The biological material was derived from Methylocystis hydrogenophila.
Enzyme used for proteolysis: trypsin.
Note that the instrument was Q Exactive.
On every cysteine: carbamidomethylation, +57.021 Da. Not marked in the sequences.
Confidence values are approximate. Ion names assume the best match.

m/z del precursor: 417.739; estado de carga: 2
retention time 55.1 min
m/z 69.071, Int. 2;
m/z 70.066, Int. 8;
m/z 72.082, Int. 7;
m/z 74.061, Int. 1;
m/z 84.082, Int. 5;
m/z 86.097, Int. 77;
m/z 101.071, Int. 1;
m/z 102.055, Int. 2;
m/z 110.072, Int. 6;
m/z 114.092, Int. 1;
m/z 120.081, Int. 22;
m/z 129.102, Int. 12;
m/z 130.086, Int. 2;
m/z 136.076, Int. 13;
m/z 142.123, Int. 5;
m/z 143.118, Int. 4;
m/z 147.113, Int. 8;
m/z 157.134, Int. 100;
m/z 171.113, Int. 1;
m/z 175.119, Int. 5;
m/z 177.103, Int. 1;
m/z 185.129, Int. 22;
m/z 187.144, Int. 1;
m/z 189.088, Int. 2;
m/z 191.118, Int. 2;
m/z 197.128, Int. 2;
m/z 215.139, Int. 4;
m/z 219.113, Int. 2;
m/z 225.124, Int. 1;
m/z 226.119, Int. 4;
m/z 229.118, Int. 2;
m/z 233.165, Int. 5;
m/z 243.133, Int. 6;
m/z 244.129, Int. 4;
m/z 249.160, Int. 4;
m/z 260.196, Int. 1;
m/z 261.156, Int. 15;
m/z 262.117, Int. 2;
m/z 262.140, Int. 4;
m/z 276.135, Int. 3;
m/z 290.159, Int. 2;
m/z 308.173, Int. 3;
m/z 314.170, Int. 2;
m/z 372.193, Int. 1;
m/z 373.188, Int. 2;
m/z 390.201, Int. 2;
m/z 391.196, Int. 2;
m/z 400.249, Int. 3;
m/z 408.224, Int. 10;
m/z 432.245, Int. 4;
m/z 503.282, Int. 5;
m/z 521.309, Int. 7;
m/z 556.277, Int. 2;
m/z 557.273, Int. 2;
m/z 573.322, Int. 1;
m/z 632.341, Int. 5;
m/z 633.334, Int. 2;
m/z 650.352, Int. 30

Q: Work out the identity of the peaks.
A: y(1) at 147.11, y(2) at 261.16, y(3) at 408.22, y(4) at 521.31, y(5) at 650.35, b(2) at 185.13, b(3) at 314.17, y(1)-H2O at 129.10, y(1)-NH3 at 130.09, y(2)-NH3 at 244.13, y(3)-NH3 at 391.20, y(5)-H2O at 632.34, a(2) at 157.13, internal-IE-CO at 215.14, internal-IE-H2O at 225.12, internal-IE at 243.13, internal-FN at 262.12, internal-ELF-H2O at 372.19, internal-ELF at 390.20, imm. K-NH3 at 84.08, imm. L/I at 86.10, imm. E at 102.06, imm. F at 120.08

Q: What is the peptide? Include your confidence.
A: {"AIELFNK": 0.98}

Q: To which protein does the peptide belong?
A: Uncharacterized protein (F7D13_13445, A0ABX6EJM7, Methylocystis rosea), residues 179 to 185; it is shared, with other genes numbering 1.